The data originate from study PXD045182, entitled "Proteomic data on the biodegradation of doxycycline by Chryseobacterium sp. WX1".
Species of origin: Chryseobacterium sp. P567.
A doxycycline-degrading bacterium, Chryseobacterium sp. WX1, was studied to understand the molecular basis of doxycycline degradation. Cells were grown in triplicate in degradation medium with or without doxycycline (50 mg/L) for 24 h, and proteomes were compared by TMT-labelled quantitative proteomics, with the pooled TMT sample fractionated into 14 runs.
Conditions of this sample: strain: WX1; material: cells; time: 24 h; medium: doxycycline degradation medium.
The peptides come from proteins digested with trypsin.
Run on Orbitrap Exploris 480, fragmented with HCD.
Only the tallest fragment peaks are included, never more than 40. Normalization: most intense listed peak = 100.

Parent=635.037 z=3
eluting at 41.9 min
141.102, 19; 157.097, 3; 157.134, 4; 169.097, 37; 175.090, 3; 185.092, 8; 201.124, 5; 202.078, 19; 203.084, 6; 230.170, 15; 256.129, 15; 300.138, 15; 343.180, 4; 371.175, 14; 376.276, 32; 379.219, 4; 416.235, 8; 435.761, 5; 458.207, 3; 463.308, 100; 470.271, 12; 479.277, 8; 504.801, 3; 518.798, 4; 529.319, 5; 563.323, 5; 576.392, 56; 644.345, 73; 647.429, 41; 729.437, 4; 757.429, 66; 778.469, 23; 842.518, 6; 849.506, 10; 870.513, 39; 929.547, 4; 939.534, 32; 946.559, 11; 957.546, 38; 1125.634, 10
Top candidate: (+229.16)-GELDLLSPAMAISK(+229.16)
Confidence: 99%
Other candidates: none in contention
Mods: a TMT 6/10/11-plex tag on the N-terminus and a TMT 6/10/11-plex tag on K14
Molecular formula: C79[13C]8H149N17[15N]2O25S
Matched intensity: 91%
Bonds covered: 12 of 13
Measured neutral mass: 1902.089 Da
Ion assignments:
y2 463.308
b4 644.345
b5 757.429
y3 576.392
y4 647.429
b6 870.513
b7 957.546
int PA 169.097
b7-18 939.534
y1 376.276
y5 778.469
int PA-28 141.102
whole tag 230.170
int SPA 256.129
int PAM 300.138
int PAMA 371.175
y7 946.559
y6 849.506
b9 1125.634
int SP 185.092
b2 416.235
a6 842.518
int AM 203.084
b3 529.319
int LS 201.124
a7 929.547
a5 729.437
int AM-28 175.090
int SP-28 157.097